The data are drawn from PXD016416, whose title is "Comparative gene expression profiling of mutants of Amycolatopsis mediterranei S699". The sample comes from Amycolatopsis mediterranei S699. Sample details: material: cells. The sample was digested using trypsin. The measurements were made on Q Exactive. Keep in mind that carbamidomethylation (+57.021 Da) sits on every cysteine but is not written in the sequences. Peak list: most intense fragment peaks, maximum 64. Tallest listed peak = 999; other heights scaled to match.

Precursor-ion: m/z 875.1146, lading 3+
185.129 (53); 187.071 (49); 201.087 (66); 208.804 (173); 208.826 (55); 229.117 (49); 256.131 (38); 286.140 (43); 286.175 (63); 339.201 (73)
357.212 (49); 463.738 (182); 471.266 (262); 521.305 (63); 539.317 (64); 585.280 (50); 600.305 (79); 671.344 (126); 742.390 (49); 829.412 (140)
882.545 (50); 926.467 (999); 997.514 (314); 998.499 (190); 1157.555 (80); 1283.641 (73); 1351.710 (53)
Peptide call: ALTALSLGDDAEALGEVAPSAAEPQAR
P(correct): 90%
PTMs: none
Precursor mass error: +3.2 ppm
Share of listed intensity explained: 79%
Backbone bonds with an ion: 11 of 26
Source protein: Uncharacterized protein (RAM_40740, A0A9R0P5J8)
Species: Amycolatopsis mediterranei
Observed mass: 2622.322 Da
Interpreted peaks: {"y(4)": 471.266, "y(5)": 600.305, "y(6)": 671.344, "y(7)": 742.390, "y(8)": 829.412, "y(9)": 926.467, "y(9)²⁺": 463.738, "y(10)": 997.514, "b(2)": 185.129, "b(3)": 286.175, "b(4)": 357.212, "b(12)": 1157.555, "b(4)-H2O": 339.201, "b(6)-H2O": 539.317, "int. DA": 187.071, "int. AE": 201.087, "int. EV": 229.117, "int. LGD": 286.140}